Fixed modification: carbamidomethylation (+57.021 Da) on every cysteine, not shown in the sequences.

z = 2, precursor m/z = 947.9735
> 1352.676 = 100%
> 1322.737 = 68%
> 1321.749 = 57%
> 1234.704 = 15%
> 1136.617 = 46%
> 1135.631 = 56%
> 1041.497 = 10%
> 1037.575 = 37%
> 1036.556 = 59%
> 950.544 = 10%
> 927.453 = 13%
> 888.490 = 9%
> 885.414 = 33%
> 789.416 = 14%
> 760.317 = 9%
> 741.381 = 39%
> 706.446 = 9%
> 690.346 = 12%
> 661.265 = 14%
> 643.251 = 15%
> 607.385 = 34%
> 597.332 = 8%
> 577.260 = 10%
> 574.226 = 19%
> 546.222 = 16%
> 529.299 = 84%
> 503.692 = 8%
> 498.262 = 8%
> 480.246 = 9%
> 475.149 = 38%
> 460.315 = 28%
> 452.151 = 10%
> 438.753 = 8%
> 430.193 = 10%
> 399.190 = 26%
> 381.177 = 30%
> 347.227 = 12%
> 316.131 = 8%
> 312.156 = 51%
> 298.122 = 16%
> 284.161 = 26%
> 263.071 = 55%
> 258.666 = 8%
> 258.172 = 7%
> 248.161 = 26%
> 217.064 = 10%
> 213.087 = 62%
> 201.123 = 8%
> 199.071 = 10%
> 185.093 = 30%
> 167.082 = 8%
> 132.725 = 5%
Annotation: b2-64 = 199.071, y2 = 248.161, b2 = 263.071, PDV internal = 312.156, y3 = 347.227, PDVS internal = 399.190, y4 = 460.315, b4 = 475.149, a5 = 546.222, b5 = 574.226, y5 = 607.385, b6-18 = 643.251, y6 = 706.446, b7 = 760.317, y10 = 1036.556, y11 = 1135.631, y12 = 1234.704, y13 = 1321.749
Best match: M[Oxidation]DPDVSVVSGDAVFLVTK
How sure: secure
Alternative assignments: -
Chemical formula: C83H135N19O29S
Calculated monoisotopic mass: 1893.9394 Da
Error: -3.7 ppm
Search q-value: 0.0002
Observed mass: 1893.932 Da

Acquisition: Organisms in this study: Spodoptera frugiperda and Trichoplusia ni. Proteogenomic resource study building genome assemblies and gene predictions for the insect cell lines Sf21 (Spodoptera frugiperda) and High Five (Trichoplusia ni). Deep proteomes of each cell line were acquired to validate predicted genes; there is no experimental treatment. Recorded for this sample: strain: High Five; material: cells; extract: tryptic peptides, high pH reversed-phase prefractionated; method: MaxQuant Andromeda peak list, HCD FTMS. Digestion enzyme: trypsin. Multiply charged fragments may be listed at their singly charged m/z, since the data were charge-deconvoluted.